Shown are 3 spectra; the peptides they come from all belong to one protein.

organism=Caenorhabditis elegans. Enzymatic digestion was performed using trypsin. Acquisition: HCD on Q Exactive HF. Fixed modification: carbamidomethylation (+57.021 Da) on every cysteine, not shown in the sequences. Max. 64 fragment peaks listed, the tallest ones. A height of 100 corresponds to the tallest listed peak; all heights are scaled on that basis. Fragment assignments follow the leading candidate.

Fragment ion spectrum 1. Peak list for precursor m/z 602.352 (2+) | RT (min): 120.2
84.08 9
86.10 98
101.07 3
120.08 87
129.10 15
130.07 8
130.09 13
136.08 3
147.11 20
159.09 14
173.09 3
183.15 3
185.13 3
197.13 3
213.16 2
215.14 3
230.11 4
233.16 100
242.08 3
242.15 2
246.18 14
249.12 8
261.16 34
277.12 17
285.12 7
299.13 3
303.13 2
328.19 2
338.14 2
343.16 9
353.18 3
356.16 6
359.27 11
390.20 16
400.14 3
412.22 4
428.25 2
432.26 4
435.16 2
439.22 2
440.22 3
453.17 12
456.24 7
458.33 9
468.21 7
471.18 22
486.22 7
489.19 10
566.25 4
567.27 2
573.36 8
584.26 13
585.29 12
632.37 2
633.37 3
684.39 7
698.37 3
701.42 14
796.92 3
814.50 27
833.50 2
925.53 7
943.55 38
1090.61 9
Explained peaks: 147.11 [y1 +K], 246.18 [y2 +V], 359.27 [y3 +I], 458.33 [y4 +V], 573.36 [y5 +D], 701.42 [y6 +Q], 814.50 [y7 +L], 943.55 [y8 +E], 1090.61 [y9 +F], 261.16 [b2 +LF], 390.20 [b3 +E], 129.10 [y1-H2O], 130.09 [y1-NH3], 684.39 [y6-NH3], 925.53 [y8-H2O], 233.16 [a2], 213.16 [int. VI], 242.15 [int. LQ], 249.12 [int. FE-CO], 277.12 [int. FE], 328.19 [int. DVI], 343.16 [int. QDV], 456.24 [int. LQDV], 486.22 [int. ELQD], 84.08 [imm K-NH3], 86.10 [imm L/I], 101.07 [imm Q], 120.08 [imm F]
Shortlist:
1. LFELQDVIVK, 99%

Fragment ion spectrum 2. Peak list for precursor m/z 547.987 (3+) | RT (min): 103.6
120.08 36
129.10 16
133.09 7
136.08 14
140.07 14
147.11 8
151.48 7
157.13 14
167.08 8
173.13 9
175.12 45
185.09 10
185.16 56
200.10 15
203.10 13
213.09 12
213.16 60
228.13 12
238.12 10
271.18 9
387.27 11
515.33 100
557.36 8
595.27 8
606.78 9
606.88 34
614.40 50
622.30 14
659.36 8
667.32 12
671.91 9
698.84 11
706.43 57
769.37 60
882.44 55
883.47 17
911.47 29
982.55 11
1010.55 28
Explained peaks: 175.12 [y1 +R], 387.27 [y3 +VL], 515.33 [y5 +GA], 614.40 [y6 +V], 606.88 [y11++], 706.43 [y13++ +AQ], 271.18 [y2-NH3], 213.09 [b2-H2O], 911.47 [b8-H2O], 1010.55 [b9-H2O], 203.10 [a2], 185.16 [int. VL-CO], 200.10 [int. AQ], 213.16 [int. VL], 228.13 [int. QV], 120.08 [imm F]
Shortlist:
1. ETAQVRPFVVGAVLR, 99%

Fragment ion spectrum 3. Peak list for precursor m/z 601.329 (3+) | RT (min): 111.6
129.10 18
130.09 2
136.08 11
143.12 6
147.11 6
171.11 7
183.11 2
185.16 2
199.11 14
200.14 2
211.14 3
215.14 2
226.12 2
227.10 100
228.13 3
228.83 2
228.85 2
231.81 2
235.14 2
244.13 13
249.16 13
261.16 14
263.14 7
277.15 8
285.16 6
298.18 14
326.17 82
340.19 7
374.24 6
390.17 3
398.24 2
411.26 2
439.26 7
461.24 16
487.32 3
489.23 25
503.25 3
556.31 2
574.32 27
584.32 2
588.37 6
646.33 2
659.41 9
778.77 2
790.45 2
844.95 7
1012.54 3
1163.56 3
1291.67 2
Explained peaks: 147.11 [y1 +K], 261.16 [y2 +N], 374.24 [y3 +L], 487.32 [y4 +L], 588.37 [y5 +T], 659.41 [y6 +A], 790.45 [y7 +M], 1163.56 [y10 +DEE], 1291.67 [y11 +K], 646.33 [y11++], 844.95 [y15++], 171.11 [b2 +IG], 398.24 [b4 +IN], 1012.54 [b9], 129.10 [y1-H2O], 130.09 [y1-NH3], 244.13 [y2-NH3], 143.12 [a2]
Shortlist:
1. IGINLKDEEMATLLNK, 99%

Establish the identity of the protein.
Phenylalanine--tRNA ligase beta subunit (fars-3, Q19713).

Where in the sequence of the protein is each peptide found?
ETAQVRPFVVGAVLR (114-128), IGINLKDEEMATLLNK (320-335), LFELQDVIVK (475-484).

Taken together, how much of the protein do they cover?
41/591 residues (7%).